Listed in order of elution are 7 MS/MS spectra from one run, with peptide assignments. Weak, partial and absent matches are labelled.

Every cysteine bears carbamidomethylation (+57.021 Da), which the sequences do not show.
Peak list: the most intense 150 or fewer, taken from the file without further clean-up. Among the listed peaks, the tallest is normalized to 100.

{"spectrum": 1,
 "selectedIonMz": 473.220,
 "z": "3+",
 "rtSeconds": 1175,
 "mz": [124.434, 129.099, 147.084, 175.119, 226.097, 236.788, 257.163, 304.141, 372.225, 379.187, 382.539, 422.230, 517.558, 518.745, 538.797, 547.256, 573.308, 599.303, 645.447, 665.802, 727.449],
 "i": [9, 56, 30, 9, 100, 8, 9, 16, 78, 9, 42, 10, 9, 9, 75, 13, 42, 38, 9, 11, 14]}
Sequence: SSS(+79.97)PHDKNLPQK
Probability: 85%
Monoisotopic mass: 1416.6399 Da; Explained intensity: 39%; Bonds covered: 4 of 11; Taxon: Homo sapiens; Residues whose order the peaks leave open: S2-S3, P4-D6, K7-L9, P10-K12
Identified fragments:
y2-H2O 257.163
y3 372.225
y9 2+ 538.797
y10-H3PO4 2+ 573.308
y11 2+ 665.802
y6 727.449

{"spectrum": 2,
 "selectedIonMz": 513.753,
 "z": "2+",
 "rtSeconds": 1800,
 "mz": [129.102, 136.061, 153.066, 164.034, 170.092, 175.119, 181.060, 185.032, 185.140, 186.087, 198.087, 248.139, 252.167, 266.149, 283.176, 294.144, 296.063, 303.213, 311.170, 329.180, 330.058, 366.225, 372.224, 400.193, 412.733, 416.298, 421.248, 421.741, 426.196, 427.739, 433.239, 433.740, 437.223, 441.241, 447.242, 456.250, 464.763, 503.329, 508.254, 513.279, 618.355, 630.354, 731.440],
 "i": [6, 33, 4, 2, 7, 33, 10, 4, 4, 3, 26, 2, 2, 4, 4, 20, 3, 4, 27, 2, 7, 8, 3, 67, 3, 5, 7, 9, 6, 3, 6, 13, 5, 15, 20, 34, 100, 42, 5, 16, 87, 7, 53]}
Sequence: S(+79.97)QLDSLKR
Probability: 99%
Monoisotopic mass: 1025.4907 Da; Explained intensity: 57%; Bonds covered: 6 of 7; Taxon: Homo sapiens; Residues whose order the peaks leave open: S1-Q2
Identified fragments:
y1 175.119
b2-H3PO4 198.087
y4 2+ 252.167
b2 296.063
y2 303.213
b3-H3PO4 311.170
y6 2+ 366.225
y3 416.298
y7-H2O 2+ 421.248
y7-NH3 2+ 421.741
b4-H3PO4 426.196
p-H3PO4 2+ 464.763
y4 503.329
y5 618.355
y6 731.440

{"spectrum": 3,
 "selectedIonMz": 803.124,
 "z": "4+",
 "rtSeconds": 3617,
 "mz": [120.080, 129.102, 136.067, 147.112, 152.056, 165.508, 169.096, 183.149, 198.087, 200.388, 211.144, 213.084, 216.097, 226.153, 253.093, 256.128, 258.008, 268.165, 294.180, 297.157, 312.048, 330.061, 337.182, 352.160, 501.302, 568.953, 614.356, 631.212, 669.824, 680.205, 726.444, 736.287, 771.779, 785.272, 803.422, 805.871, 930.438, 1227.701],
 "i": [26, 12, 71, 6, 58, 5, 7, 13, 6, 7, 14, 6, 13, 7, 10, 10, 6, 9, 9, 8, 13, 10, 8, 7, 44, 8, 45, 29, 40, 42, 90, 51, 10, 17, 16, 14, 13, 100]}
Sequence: HDS(+79.97)SGSGHS(+79.97)AFEPLVASGVPASFVPKPGSLK
Probability: 10%
Other contenders: HDS(+79.97)SGS(+79.97)GHSAFEPLVASGVPASFVPKPGSLK (prob. 10%); HDS(+79.97)S(+79.97)GSGHSAFEPLVASGVPASFVPKPGSLK (prob. 10%); HDSSGS(+79.97)GHS(+79.97)AFEPLVASGVPASFVPKPGSLK (prob. 10%)
The fragments leave the site open.
Identified fragments for the first candidate:
imm. F 120.080
y1-H2O 129.102
y1 147.112
internal PA 169.096
internal PL-CO 183.149
internal ASG-H2O 198.087
internal PL 211.144
internal ASG 216.097
internal PK 226.153
b2 253.093
internal PAS 256.128
internal VPA 268.165
y5 501.302
y12 2+ 614.356
b12-H3PO4 2+ 631.212
b12 2+ 680.205
y7 726.444
b14-H3PO4 2+ 736.287
b14 2+ 785.272
y12 1227.701

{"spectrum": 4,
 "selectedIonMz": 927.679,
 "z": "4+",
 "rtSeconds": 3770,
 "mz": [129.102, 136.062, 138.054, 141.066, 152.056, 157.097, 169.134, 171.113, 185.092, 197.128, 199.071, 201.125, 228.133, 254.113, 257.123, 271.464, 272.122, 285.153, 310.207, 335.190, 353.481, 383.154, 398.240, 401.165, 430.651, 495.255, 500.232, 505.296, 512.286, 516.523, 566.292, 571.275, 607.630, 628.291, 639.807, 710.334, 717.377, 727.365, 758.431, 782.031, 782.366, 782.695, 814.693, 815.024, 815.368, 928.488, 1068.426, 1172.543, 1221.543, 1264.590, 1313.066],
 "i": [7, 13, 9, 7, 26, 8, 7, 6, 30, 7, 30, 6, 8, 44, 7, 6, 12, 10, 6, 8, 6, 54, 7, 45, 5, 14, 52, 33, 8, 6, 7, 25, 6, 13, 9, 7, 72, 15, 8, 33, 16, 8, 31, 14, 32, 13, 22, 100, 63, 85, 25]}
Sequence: (+42.01)-AASEVAGVVANAPSPPESSS(+79.97)LCASKSDEGLPDGLSTK
Probability: 20%
Other contenders: (+42.01)-AASEVAGVVANAPSPPESSSLCASKS(+79.97)DEGLPDGLSTK (prob. 20%); (+42.01)-AASEVAGVVANAPSPPES(+79.97)SSLCASKSDEGLPDGLSTK (prob. 15%); (+42.01)-AASEVAGVVANAPSPPESS(+79.97)SLCASKSDEGLPDGLSTK (prob. 15%)
The fragments leave the site open.
Identified fragments for the first candidate:
y1-H2O 129.102
a2 157.097
internal VA 171.113
b2 185.092
internal VAG 228.133
b3-H2O 254.113
internal ANA 257.123
b3 272.122
internal VAN 285.153
y3 335.190
b4-H2O 383.154
b4 401.165
b5 500.232
y5 505.296
b6 571.275
b7 628.291
y7 717.377
b8 727.365
y23 3+ 814.693
y23 3+ iso1 815.024
y23-H3PO4 2+ 1172.543
y23 2+ 1221.543
y25-H3PO4 2+ 1264.590

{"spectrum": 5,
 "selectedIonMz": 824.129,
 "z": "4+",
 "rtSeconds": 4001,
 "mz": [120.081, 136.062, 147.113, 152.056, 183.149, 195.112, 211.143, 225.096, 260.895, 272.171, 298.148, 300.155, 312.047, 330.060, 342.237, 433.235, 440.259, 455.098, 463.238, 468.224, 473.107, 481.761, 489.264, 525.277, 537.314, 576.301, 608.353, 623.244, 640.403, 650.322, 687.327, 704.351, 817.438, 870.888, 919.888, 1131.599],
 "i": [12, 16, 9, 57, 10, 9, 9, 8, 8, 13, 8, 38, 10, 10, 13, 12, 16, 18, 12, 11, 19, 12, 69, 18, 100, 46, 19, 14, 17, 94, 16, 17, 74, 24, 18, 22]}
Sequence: HSVTAAT(+79.97)PPPS(+79.97)PTSGESGDLLSNLLQSPSSAK
Probability: 45%
Other contenders: HSVTAAT(+79.97)PPPSPTS(+79.97)GESGDLLSNLLQSPSSAK (prob. 10%); HSVTAAT(+79.97)PPPSPTSGES(+79.97)GDLLSNLLQSPSSAK (prob. 10%); HSVT(+79.97)AATPPPS(+79.97)PTSGESGDLLSNLLQSPSSAK (prob. 5%)
The fragments leave the site open.
Identified fragments for the first candidate:
y1 147.113
internal PP 195.112
b2 225.096
y5 489.264
y6 576.301
b7-H3PO4 650.322
y7-NH3 687.327
y7 704.351
y8 817.438
b19-H3PO4 2+ 919.888
y11 1131.599

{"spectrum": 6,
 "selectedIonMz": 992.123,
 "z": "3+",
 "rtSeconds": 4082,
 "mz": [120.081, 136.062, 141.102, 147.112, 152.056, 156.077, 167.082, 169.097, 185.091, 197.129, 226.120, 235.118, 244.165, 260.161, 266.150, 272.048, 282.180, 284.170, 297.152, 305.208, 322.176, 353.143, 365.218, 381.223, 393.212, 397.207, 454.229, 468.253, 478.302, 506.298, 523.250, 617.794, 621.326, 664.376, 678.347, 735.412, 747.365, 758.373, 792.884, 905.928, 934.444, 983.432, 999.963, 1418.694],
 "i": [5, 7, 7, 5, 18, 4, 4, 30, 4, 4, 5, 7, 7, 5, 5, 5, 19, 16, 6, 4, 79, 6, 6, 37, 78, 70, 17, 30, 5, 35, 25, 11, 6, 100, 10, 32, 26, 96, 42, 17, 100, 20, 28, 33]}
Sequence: (-17.03)-QLPALDGSLMGPES(+79.97)PPAQEEEAPVSPHK
Probability: 99%
Monoisotopic mass: 2973.3467 Da; Explained intensity: 93%; Bonds covered: 14 of 27; Taxon: Homo sapiens; Residues whose order the peaks leave open: Q1-P3, S8-M10, G11-S14, P16-E21, P23-V24
Identified fragments:
internal PA-CO 141.102
y1 147.112
internal SP-H2O 167.082
internal PA 169.097
internal SP 185.091
a2 197.129
y4-NH3 2+ 226.120
internal PH 235.118
internal PPA 266.150
internal LPA 282.180
y2 284.170
internal PAQ 297.152
b3 322.176
a4 365.218
y3 381.223
b4 393.212
internal PALD 397.207
internal PALDG 454.229
y4 468.253
a5 478.302
b5 506.298
internal PPAQE 523.250
b6 621.326
y6 664.376
b7 678.347
y7 735.412
b8-H2O 747.365
y14 2+ 758.373
y15-H3PO4 2+ 792.884
y17-H3PO4 2+ 905.928
y18-H3PO4 2+ 934.444
y18 2+ 983.432
y19-H3PO4 2+ 999.963
y13 1418.694

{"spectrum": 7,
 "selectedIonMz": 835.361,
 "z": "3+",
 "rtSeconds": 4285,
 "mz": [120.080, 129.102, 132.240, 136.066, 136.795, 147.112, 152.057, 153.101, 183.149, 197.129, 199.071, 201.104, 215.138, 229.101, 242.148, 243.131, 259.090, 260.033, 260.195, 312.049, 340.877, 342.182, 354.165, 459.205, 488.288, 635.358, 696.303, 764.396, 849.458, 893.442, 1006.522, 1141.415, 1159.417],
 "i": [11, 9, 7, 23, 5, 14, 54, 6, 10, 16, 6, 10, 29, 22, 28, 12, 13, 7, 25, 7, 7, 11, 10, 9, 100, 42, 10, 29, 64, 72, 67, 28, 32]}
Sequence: ELSEES(+79.97)EDEELQLEEFPMLK
Probability: 80%
Other contenders: ELS(+79.97)EESEDEELQLEEFPMLK (prob. 20%)
The fragments leave the site open.
Taxon: Homo sapiens
Identified fragments for the first candidate:
imm. F 120.080
y1-H2O 129.102
y1 147.112
internal PM-CO 201.104
a2 215.138
internal PM 229.101
internal LQ 242.148
b2 243.131
internal EE 259.090
y2 260.195
internal PML 342.182
b4 459.205
y4 488.288
y5 635.358
y6 764.396
y7 893.442
y8 1006.522
b10-H3PO4 1159.417

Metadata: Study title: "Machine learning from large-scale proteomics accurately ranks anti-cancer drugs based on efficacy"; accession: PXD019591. Sample source (organism): Homo sapiens. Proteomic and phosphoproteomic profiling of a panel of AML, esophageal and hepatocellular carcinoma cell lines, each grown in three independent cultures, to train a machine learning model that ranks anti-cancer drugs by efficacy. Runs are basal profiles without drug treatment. The sample: material: cancer cell line. The protease used was trypsin. Recorded on Q Exactive Plus.